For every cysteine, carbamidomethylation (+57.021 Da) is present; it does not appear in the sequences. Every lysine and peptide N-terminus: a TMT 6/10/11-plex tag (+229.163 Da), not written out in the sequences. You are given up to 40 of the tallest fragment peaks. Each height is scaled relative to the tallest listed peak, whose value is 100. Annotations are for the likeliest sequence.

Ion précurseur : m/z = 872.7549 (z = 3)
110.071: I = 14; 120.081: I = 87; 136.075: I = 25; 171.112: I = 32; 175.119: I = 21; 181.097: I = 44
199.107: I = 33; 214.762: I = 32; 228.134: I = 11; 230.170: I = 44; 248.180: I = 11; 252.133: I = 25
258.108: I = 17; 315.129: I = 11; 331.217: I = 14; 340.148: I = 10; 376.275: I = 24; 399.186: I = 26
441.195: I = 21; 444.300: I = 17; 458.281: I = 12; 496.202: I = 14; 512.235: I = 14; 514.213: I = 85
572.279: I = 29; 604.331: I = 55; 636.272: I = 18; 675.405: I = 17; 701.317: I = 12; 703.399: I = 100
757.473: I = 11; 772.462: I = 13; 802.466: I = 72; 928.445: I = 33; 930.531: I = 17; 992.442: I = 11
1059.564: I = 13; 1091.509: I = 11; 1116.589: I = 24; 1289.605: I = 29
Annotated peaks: y1 at 175.12; y6 at 636.27; y10 at 992.44; b1 at 331.22; b2 at 444.30; b3 at 604.33; b4 at 703.40; b5 at 802.47; b6 at 930.53; b7 at 1059.56; b8 at 1116.59; y6-CH4SO at 572.28; y7-CH4SO at 701.32; y10-CH4SO at 928.45; y11-CH4SO at 1091.51; y13-CH4SO at 1289.61; a4 at 675.41; internal GL at 171.11; internal PT-H2O at 181.10; internal PT at 199.11; internal VQ at 228.13; internal QE at 258.11; internal QEG at 315.13; imm F at 120.08; imm Y at 136.08; whole tag at 230.17
Likeliest peptide: TLCVVQEGFPTYGGLEGGAM[+15.9949]ER (confidence 90%)
Molecular formula: C110[13C]4H179N28[15N]O37S2 | Precursor error: -5.1 ppm | Cleavages seen: 11 of 21 | Order not fixed by the main ion series: F9-Y12, G13-E16, G17-E21

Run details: Enzyme used for proteolysis: trypsin.